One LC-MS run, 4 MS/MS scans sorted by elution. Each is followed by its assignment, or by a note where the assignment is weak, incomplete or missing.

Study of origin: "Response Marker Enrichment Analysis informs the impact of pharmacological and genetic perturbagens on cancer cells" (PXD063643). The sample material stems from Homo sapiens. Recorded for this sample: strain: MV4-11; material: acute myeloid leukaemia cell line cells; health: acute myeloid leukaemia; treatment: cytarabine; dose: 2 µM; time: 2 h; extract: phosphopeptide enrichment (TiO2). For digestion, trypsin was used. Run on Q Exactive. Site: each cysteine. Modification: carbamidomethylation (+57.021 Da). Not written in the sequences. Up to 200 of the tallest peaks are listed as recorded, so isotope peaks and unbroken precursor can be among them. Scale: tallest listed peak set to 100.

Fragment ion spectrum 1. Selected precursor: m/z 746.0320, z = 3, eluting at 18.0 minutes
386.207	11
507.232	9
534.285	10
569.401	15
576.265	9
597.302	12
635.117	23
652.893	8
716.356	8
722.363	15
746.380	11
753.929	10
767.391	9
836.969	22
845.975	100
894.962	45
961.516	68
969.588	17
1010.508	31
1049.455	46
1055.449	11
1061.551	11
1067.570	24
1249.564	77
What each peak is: 569.401 (y5) | 1067.570 (y9) | 534.285 (y9^2) | 767.391 (y14^2) | 894.962 (y17^2 +PSA) | 1010.508 (y20^2 +SGS) | 969.588 (y9-98) | 753.929 (y15-98^2) | 845.975 (y17-98^2) | 961.516 (y20-98^2) | 576.265 (b13-18^2) | 1249.564 (b14-17) | 507.232 (int. PSAGGH)
Best hit: SESGSPSAGGHSKPPHS[+79.9663]PLVLK (90%)

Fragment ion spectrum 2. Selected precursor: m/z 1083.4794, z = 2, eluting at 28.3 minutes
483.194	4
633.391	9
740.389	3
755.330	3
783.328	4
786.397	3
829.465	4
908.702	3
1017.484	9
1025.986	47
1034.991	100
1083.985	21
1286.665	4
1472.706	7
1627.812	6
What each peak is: 483.194 (b6) | 783.328 (b8 +NW)
Best hit: GGSGSHNWGTVKDELTES[+79.9663]PK (40%) or GGSGSHNWGT[+79.9663]VKDELTESPK (10%) or GGSGSHNWGTVKDELT[+79.9663]ESPK (5%)
Positional isomers that this scan does not fully resolve.

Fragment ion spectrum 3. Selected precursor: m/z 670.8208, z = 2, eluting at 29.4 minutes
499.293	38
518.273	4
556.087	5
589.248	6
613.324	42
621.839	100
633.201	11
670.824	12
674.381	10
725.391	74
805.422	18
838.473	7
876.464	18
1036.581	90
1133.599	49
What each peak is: 499.293 (y5) | 725.391 (y7 +PE) | 838.473 (y8 +L) | 1036.581 (y10 +PT) | 518.273 (b5-98) | 621.839 (p-98^2) | 670.824 (p^2)
Best hit: HS[+79.9663]PTLPEPGGLR (90%)

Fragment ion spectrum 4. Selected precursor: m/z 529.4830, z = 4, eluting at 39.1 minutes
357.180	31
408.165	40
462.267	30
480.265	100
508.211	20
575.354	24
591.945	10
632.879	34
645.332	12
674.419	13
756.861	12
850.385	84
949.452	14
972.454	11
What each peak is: 508.211 (y4) | 850.385 (y7 +GWV) | 949.452 (y8 +V) | 756.861 (y13^2) | 408.165 (b4-98)
Best hit: HS[+79.9663]SNPPLESHVGWVMDSR (50%) or HSS[+79.9663]NPPLESHVGWVMDSR (35%)
Positional isomers that this scan does not fully resolve.